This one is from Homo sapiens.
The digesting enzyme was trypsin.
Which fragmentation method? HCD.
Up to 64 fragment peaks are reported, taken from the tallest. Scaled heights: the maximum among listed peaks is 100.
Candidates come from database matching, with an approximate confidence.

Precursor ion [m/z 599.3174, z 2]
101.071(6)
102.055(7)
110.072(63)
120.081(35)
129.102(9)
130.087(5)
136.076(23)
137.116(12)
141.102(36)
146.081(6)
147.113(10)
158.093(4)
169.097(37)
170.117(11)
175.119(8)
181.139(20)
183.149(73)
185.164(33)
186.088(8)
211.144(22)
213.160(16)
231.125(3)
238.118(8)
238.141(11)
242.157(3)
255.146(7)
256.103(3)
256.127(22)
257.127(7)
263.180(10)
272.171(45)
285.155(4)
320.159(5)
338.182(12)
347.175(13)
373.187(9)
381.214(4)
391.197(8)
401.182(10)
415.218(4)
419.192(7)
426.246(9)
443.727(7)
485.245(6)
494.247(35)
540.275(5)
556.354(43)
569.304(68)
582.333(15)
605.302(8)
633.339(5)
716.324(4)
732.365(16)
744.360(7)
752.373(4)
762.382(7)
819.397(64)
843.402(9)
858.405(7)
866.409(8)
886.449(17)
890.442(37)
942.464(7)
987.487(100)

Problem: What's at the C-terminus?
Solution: Arginine, symbol R.

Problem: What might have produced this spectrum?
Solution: PLPASYPAEPR [99%]

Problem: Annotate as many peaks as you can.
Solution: immonium E 102.055; immonium Y 136.076; PA-CO internal 141.102; y1-NH3 158.093; PA internal 169.097; y1 175.119; a2 183.149; b2 211.144; PAS-H2O internal 238.118; y2-NH3 255.146; PAS internal 256.127; y2 272.171; y5^2 285.155; PASY internal 419.192; y9-H2O^2 485.245; y9^2 494.247; y5 569.304; y6 732.365; y7 819.397; y8 890.442; y9 987.487

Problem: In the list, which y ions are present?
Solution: y1, y2, y5, y6, y7, y8 and y9.

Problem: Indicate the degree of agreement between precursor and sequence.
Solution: Theoretical m/z 599.3168; mass error +1.1 ppm.

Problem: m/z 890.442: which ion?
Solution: The ion observed at m/z 890.442 is y8. It represents the last 8 residues (ASYPAEPR), charge 1+.